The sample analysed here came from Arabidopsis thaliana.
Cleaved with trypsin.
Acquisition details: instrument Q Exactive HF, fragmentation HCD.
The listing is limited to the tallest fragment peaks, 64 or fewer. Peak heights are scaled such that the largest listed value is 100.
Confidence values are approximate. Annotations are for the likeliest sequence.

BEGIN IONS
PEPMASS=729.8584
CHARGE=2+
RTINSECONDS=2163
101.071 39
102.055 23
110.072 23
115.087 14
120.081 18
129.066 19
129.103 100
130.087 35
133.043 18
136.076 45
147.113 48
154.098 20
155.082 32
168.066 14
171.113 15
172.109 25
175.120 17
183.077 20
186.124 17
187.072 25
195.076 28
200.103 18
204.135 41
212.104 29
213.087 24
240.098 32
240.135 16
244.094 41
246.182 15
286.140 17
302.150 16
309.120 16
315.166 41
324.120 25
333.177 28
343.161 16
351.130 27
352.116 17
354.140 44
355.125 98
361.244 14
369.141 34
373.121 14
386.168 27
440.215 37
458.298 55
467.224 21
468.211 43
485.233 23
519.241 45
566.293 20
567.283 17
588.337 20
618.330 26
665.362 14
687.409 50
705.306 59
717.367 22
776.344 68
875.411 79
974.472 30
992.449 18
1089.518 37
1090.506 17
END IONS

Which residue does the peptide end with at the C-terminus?
Lysine [K].

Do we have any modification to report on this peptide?
Negative.

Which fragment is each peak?
147.113 -> y1 | 204.135 -> y2 | 333.177 -> y3 | 519.241 -> y5 | 705.306 -> y7 | 776.344 -> y8 | 875.411 -> y9 | 974.472 -> y10 | 200.103 -> b2 | 485.233 -> b5 | 129.103 -> y1-H2O | 130.087 -> y1-NH3 | 186.124 -> y2-H2O | 315.166 -> y3-H2O | 183.077 -> b2-NH3 | 240.098 -> b3-NH3 | 354.140 -> b4-H2O | 355.125 -> b4-NH3 | 467.224 -> b5-H2O | 468.211 -> b5-NH3 | 566.293 -> b6-H2O | 567.283 -> b6-NH3 | 665.362 -> b7-H2O | 101.071 -> a1 | 172.109 -> a2 | 129.066 -> int(AG) | 171.113 -> int(VA) | 187.072 -> int(GE) | 244.094 -> int(AGD) | 286.140 -> int(GDL) | 102.055 -> Imm-E

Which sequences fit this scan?
QAGDLVVAGEGEEGK
Probability correct: 0.99
Also possible: nothing close

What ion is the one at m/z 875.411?
It is y9 at m/z 875.411: the last 9 residues (VAGEGEEGK), charge 1+.

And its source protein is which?
Cytochrome c-type biogenesis protein (AT9943_LOCUS1315, A0A7G2DQU8), residues 100 to 114 (not unique: other genes encoding it, 1).

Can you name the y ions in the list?
y1, y2, y3, y5, y7, y8, y9 and y10.